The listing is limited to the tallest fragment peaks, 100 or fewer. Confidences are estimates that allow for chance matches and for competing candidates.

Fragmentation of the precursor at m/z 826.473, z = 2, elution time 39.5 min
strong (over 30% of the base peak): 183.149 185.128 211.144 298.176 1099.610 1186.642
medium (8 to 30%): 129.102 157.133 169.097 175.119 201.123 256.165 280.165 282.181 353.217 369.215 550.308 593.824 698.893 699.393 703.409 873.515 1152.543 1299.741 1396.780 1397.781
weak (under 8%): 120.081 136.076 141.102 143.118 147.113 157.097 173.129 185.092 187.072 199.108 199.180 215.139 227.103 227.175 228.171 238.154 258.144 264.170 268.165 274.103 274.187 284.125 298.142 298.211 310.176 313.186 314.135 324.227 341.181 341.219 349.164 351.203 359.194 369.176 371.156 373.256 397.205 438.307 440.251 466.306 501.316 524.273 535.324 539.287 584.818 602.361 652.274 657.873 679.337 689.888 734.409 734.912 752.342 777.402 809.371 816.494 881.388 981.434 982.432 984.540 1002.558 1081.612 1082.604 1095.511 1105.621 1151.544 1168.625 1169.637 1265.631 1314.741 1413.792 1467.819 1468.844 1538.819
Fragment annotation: 141.102 is internal-AP-CO; 157.097 is internal-SP-CO; 157.133 is a2; 169.097 is internal-AP; 173.129 is internal-IS-CO; 175.119 is y1; 183.149 is internal-PI-CO; 185.092 is internal-SP; 185.128 is b2; 187.072 is internal-EG; 199.108 is internal-PE-CO; 201.123 is internal-IS; 211.144 is internal-PI; 215.139 is internal-LT; 227.103 is internal-PE; 228.171 is a3; 238.154 is b3-H2O; 256.165 is b3; 274.187 is y2; 280.165 is internal-PIS-H2O; 282.181 is internal-LAP; 284.125 is internal-PEG; 298.176 is internal-PIS; 314.135 is internal-SPE; 353.217 is b4; 369.215 is internal-APIS; 371.156 is internal-SPEG; 373.256 is y3; 397.205 is internal-PEGL; 438.307 is a5; 466.306 is b5; 501.316 is y4; 524.273 is internal-PISPE; 535.324 is b6-H2O; 550.308 is y10++; 584.818 is y11-H2O++; 593.824 is y11++; 602.361 is y5; 689.888 is y13-H2O++; 698.893 is y13++; 699.393 is y13++ isotope; 703.409 is y6; 734.409 is y14++; 734.912 is y14++ isotope; 816.494 is y7; 873.515 is y8; 984.540 is y9-H2O; 1002.558 is y9; 1099.610 is y10; 1168.625 is y11-H2O; 1186.642 is y11; 1396.780 is y13; 1397.781 is y13 isotope; 1467.819 is y14
Sequence: ALAPISPEGLTTQVVR, near certain
Modified residues: none
Elemental formula: C73H126N20O23
Share of listed intensity explained: 81%
Cleavages seen: 14 of 15
Residues the ladder does not order: A1-L2

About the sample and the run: The proteins were cleaved with trypsin. Mass spectrometer used: Q Exactive.